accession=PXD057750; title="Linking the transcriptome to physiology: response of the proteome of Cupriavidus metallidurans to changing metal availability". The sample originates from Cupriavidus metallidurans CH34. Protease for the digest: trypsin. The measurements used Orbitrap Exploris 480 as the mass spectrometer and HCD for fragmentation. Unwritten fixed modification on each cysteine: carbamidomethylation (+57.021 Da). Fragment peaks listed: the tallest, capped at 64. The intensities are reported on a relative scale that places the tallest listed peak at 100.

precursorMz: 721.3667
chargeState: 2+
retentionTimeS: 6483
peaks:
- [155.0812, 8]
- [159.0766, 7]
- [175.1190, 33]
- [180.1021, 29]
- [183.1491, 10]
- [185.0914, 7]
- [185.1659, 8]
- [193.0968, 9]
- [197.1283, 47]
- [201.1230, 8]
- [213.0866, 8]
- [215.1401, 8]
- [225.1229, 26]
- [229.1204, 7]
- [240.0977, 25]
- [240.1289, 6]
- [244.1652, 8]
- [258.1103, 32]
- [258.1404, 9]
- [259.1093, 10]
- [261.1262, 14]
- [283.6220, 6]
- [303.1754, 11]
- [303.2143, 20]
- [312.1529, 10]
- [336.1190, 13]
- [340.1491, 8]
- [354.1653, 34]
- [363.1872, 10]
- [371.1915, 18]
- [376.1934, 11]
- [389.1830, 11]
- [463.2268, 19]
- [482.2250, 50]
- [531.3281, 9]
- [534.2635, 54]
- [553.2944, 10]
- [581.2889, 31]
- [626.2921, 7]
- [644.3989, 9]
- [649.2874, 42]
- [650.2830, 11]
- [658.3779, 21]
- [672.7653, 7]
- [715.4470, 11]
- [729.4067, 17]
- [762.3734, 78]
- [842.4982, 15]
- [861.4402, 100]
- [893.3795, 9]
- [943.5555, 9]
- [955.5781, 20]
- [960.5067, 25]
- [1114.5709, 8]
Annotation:
y_9: 861.44
y_8: 762.37
y_6: 534.26
b_4: 482.23
a_2: 197.13
y_7: 649.29
b_3: 354.17
y_1: 175.12
internal EQ: 258.11
b_5: 581.29
b_2: 225.12
y_10: 960.51
internal EQ-H2O: 240.10
y_5: 463.23
internal LEQ: 371.19
y_4: 376.19
a_5: 553.29
internal AS: 159.08
Interpretation: (-17.03)-QLEQVVLDASGGSR, 0.99
PTMs: cyclisation to pyroglutamate on the N-terminus
Elemental formula: C60H100N18O23
Mass error: -1.4 ppm
Share of listed intensity explained: 62%
Cleavages seen: 10 of 13
Precursor neutral mass: 1440.719 Da
Probable co-eluting peptide: LM(+15.99)QVLLAPVVSEK/2 at m/z 721.92, with b_2 261.13, y_3 363.19, b_3 389.18, y_6 658.38, y_8 842.50, y_9 955.58